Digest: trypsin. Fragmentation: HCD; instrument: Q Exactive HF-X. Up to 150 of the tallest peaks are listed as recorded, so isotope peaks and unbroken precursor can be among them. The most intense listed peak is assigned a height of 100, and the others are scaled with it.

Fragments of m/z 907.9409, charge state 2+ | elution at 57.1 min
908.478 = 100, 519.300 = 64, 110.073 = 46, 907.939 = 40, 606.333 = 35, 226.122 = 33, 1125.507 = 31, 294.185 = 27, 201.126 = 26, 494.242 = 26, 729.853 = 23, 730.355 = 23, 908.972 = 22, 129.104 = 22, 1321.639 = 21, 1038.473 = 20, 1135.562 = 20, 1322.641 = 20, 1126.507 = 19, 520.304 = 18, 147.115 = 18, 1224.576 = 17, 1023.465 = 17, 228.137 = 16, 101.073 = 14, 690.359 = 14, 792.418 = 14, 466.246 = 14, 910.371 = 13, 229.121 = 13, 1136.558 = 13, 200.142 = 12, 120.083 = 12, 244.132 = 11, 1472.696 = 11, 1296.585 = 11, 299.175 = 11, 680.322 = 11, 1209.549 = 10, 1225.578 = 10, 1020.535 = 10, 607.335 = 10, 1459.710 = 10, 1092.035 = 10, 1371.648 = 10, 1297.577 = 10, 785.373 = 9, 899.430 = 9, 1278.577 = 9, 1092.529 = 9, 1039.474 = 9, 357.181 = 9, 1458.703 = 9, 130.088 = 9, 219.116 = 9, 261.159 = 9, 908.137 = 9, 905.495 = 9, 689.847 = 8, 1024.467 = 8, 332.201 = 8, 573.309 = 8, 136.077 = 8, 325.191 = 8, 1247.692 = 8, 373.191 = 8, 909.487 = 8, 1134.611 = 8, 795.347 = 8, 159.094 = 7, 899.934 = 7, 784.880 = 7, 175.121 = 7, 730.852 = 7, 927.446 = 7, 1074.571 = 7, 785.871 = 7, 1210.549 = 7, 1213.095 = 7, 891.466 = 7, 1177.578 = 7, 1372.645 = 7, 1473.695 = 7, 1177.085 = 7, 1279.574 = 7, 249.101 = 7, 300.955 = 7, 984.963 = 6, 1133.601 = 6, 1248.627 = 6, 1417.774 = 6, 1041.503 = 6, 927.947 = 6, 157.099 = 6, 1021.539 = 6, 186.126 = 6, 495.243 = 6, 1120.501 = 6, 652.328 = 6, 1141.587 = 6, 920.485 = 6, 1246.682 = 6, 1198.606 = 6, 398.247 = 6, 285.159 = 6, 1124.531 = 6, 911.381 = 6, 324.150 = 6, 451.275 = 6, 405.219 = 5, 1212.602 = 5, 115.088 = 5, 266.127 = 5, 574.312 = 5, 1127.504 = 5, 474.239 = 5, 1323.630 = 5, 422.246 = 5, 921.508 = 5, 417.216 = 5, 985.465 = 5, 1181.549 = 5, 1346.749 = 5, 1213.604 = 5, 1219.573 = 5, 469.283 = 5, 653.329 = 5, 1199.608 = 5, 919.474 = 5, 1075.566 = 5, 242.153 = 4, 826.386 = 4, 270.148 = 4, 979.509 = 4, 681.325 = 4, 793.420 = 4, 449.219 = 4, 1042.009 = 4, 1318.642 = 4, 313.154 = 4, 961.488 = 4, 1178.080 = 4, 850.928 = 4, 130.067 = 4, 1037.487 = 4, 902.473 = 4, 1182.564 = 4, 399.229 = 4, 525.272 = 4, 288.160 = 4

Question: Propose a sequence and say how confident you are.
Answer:
  DIQHWDDLWSPQFK: 0.99

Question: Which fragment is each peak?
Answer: imm Q = 101.07, imm H = 110.07, imm F = 120.08, y1-H2O = 129.10, y1-NH3 = 130.09, y1 = 147.12, imm W = 159.09, a2 = 201.13, PQ internal = 226.12, b2 = 229.12, QH internal = 266.13, y2 = 294.19, SPQ internal = 313.15, HW internal = 324.15, b3 = 357.18, PQF internal = 373.19, y3-NH3 = 405.22, y3 = 422.25, a4 = 466.25, b4 = 494.24, b4 iso1 = 495.24, y4 = 519.30, y4 iso1 = 520.30, y5 = 606.33, y5 iso1 = 607.34, a5 = 652.33, a5 iso1 = 653.33, b5 = 680.32, b5 iso1 = 681.33, y11 2+ = 729.85, y11 2+ iso1 = 730.36, y11 2+ iso2 = 730.85, y12-H2O 2+ = 784.88, y12-NH3 2+ = 785.37, y12-NH3 2+ iso1 = 785.87, y6 = 792.42, y6 iso1 = 793.42, b6 = 795.35, prec-NH3 2+ = 899.43, prec-NH3 2+ iso1 = 899.93, y7 = 905.50, prec 2+ = 907.94, b7 = 910.37, b7 iso1 = 911.38, y8 = 1020.54, y8 iso1 = 1021.54, b8 = 1023.47, b8 iso1 = 1024.47, y9 = 1135.56, y9 iso1 = 1136.56, a9 = 1181.55, b9 = 1209.55, b9 iso1 = 1210.55, b10-H2O = 1278.58, b10-H2O iso1 = 1279.57, b10 = 1296.59, y10 = 1321.64, y10 iso1 = 1322.64, y11 = 1458.70, y11 iso1 = 1459.71
Probably mixed in: LAGGVAVINVGAATETELK, 2+, precursor 907.02. Ions: b3 = 242.15, b4 = 299.18, b5 = 398.25, b6 = 469.28